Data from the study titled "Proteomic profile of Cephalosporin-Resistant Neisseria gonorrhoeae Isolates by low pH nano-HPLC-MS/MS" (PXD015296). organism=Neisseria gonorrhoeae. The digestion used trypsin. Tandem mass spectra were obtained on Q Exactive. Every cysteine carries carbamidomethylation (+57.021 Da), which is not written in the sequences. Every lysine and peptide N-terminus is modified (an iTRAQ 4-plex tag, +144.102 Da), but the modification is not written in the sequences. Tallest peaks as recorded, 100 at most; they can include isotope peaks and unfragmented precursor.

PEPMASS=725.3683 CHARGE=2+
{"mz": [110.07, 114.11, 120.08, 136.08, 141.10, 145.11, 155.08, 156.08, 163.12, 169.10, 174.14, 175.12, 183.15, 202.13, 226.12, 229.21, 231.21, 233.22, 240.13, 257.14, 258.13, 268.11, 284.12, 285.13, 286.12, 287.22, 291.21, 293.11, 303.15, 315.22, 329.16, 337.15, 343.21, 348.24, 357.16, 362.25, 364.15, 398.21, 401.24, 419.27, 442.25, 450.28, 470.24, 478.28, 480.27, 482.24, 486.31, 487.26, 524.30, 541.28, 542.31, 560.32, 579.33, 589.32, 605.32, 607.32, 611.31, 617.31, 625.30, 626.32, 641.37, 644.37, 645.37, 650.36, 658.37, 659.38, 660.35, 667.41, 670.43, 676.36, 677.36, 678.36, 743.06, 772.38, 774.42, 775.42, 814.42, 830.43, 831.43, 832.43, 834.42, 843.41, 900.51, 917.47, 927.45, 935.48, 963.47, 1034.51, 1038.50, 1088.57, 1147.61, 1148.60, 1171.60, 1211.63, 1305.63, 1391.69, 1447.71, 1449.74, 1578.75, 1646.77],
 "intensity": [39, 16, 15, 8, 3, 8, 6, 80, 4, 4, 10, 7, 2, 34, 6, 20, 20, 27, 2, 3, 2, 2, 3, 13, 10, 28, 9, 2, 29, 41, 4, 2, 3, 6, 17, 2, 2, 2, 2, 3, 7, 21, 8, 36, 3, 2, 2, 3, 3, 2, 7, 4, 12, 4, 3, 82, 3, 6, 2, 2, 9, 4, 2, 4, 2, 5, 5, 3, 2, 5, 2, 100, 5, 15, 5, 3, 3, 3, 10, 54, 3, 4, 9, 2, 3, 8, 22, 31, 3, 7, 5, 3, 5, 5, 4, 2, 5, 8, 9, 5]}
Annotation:
imm H	110.07
reporter	114.11
imm F	120.08
imm Y	136.08
int(AP-CO)	141.10
intact tag	145.11
int(PG)	155.08
y1	156.08
int(AP)	169.10
a1	174.14
b1	202.13
int(APG)	226.12
y2-H2O	285.13
int(PGM)	286.12
a2	287.22
int(YE)	293.11
y2	303.15
b2	315.22
int(APGM)	357.16
int(YEA)	364.15
a3	450.28
int(PGMAL)	470.24
b3	478.28
a4	579.33
b4	607.32
int(PGMALF)	617.31
a5	650.36
b5-H2O	660.35
b5	678.36
y7	772.38
b7-H2O	814.42
b7	832.43
y8	843.41
a8	935.48
b8	963.47
b9	1034.51
precursor	1449.74
Proposed peptide: GIYEAPGMALFH
Estimated probability: 99%
Alternative assignments: none in contention
Molecular formula: C65[13C]3H100N15[15N]O17S; Mass error: -1.6 ppm; Explained intensity: 73%; Bond coverage: 10 of 11; Protein: Argininosuccinate synthase (argG, Q5F5G5); Protein positions: 293-304; Observed mass: 1448.722 Da; Specificity: one end was not made by the enzyme; Residues the ladder does not order: P6-G7